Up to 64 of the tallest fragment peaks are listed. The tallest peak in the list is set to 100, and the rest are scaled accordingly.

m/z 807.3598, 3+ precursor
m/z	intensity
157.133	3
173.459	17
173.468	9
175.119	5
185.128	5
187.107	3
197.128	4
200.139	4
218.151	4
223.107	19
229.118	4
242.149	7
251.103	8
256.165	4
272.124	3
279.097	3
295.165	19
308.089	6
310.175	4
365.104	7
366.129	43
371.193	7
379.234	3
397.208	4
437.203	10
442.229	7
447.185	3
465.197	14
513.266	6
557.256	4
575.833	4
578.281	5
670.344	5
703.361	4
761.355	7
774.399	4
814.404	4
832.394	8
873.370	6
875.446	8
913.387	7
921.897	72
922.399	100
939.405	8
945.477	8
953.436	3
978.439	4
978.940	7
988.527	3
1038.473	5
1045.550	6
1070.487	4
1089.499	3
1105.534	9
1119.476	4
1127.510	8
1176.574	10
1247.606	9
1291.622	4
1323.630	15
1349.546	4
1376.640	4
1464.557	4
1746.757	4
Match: SYDVLPPAIDDDNEYSQAHDR [highly likely, 90%]
PTMs: none; Chemical formula: C103H150N28O40; Error: +0.5 ppm; Explained intensity: 54%; Bonds covered: 9 of 20; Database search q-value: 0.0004; Precursor neutral mass: 2419.058 Da; Residues the ladder does not order: S1-Y2, P7-I9, N13-D20
Fragment assignments: 175.119 is y1, 223.107 is a2, 251.103 is b2, 366.129 is b3, 379.234 is internal-LPPA, 397.208 is internal-PAID, 437.203 is a4, 447.185 is b4-H2O, 465.197 is b4, 578.281 is b5, 873.370 is y15++, 913.387 is y16-NH3++, 921.897 is y16++, 922.399 is y16++ iso1, 978.439 is y17++, 978.940 is y17++ iso1, 1119.476 is y9, 1349.546 is y11, 1464.557 is y12

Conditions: Proteins were cut into peptides with trypsin. Data were collected with HCD fragmentation on Orbitrap Fusion.